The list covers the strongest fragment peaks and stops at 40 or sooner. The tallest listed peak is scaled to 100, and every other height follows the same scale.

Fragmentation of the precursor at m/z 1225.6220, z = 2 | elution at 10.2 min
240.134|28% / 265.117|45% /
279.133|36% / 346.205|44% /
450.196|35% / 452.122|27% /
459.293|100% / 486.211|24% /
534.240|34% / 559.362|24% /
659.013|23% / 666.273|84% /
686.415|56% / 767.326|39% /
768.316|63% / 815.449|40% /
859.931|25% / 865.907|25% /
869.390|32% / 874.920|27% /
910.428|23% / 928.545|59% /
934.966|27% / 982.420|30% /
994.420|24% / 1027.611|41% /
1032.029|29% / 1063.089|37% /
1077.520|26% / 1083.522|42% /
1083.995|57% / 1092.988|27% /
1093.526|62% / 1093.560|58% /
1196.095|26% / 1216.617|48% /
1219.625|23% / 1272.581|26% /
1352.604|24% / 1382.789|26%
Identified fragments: 346.205 (y3 +AQK) | 459.293 (y4 +I) | 686.415 (y6 +QV) | 815.449 (y7 +E) | 928.545 (y8 +L) | 1027.611 (y9 +V) | 1382.789 (y13) | 1093.560 (y21²⁺) | 265.117 (b2 +YT) | 450.196 (b4 +GQ) | 666.273 (b6 +TD) | 767.326 (b7 +T) | 1352.604 (b13) | 1216.617 (prec-H2O²⁺)
Ranking:
- YTGQTDTDVSGQVAVLEQVIAQK (0.99)
Theoretical neutral mass: 2449.2336 Da | Precursor mass error: -1.7 ppm | Explained intensity: 46% | Backbone bonds with an ion: 12 of 22 | Protein match: Periplasmic binding protein/LacI transcriptional regulator (Cthe_0393, A3DCF2) | Protein positions: 74-96 | Taxon: Acetivibrio thermocellus | Observed mass: 2449.229 Da

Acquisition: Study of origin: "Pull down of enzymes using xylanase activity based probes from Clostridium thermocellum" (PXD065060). Organism of origin: Acetivibrio thermocellus DSM 2360. Enzyme used for proteolysis: trypsin. Mass spectrometer: timsTOF HT.